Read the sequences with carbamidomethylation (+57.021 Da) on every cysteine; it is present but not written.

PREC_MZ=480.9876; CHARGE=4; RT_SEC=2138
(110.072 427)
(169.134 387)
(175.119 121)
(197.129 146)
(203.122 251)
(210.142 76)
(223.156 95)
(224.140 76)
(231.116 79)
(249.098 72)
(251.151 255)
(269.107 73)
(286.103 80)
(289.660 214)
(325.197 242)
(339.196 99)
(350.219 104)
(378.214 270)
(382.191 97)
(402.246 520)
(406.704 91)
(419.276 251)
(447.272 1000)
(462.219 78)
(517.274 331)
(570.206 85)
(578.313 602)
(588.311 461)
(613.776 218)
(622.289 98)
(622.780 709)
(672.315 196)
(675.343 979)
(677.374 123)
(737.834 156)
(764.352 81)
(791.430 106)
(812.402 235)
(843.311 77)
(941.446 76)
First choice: PVLHMVSSEQ[Deamidated]HSADLNR 99%
Modified residues: deamidation on Q10
Theoretical neutral mass: 1919.9160 Da
Mass error: +2.8 ppm
Explained intensity: 86%
From protein: Tyrosine-protein phosphatase non-receptor type 12 (PTPN12, Q05209)
Residues: 391-407
Organism: Homo sapiens
Residues the ladder does not order: P1-V2, L3-H4, S7-E9, L15-N16
Ion assignments: 110.072 [H immonium], 169.134 [a2], 175.119 [y1], 197.129 [b2], 203.122 [int(MV-CO)], 223.156 [int(LH-CO)], 224.140 [b4++], 231.116 [int(MV)], 251.151 [int(LH)], 269.107 [int(HM)], 289.660 [b5++], 339.196 [b6++], 350.219 [int(VLH)], 382.191 [int(LHM)], 402.246 [y3], 406.704 [y7++], 419.276 [a4], 447.272 [b4], 462.219 [y8-H2O++], 517.274 [y4], 578.313 [b5], 588.311 [y5], 613.776 [y11-H2O++], 622.780 [y11++], 672.315 [y12++], 675.343 [y6], 737.834 [y13++], 812.402 [y7], 941.446 [y8]

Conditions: Sample source (organism): Homo sapiens. Digestion: trypsin. The technique used to fragment the peptides was HCD.